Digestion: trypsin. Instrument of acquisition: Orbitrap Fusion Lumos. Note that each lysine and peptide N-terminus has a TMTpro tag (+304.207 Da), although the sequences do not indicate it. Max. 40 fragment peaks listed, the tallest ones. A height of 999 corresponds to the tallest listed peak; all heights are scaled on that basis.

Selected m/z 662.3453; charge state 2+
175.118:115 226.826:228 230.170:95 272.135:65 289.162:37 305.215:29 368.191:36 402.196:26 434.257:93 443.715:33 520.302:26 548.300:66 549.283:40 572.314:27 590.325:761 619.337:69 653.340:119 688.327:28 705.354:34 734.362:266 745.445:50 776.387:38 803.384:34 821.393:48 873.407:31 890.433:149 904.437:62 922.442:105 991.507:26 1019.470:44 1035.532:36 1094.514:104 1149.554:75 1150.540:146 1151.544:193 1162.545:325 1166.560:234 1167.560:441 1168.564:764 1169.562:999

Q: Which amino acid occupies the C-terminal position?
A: It is arginine (R).

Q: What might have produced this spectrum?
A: ENADSTLNR (very high, 99%)

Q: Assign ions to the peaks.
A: 175.118 y1 | 289.162 y2 | 590.325 y5 | 705.354 y6 | 776.387 y7 | 890.433 y8 | 434.257 b1 | 548.300 b2 | 619.337 b3 | 734.362 b4 | 821.393 b5 | 922.442 b6 | 1035.532 b7 | 272.135 y2-NH3 | 572.314 y5-H2O | 688.327 y6-NH3 | 873.407 y8-NH3 | 803.384 b5-H2O | 904.437 b6-H2O | 520.302 a2 | 653.340 prec-H2O++ | 305.215 intact tag

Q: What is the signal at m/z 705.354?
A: The peak at m/z 705.354 is y6: the last 6 residues (DSTLNR), charge 1+.

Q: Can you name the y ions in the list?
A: y1, y2, y5, y6, y7 and y8.

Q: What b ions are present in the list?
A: b1, b2, b3, b4, b5, b6 and b7.